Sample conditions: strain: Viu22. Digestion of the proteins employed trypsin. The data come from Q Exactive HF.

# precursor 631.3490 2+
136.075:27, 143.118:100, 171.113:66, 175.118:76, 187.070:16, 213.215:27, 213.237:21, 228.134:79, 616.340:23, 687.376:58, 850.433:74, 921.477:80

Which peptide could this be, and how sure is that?
GLGLAYAQELAR
Confidence in the match: confident, 99%
Runners-up: none

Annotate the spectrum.
143.12 a2; 921.48 y8; 228.13 b3; 175.12 y1; 850.43 y7; 171.11 b2; 687.38 y6; 136.08 immonium Y; 616.34 y5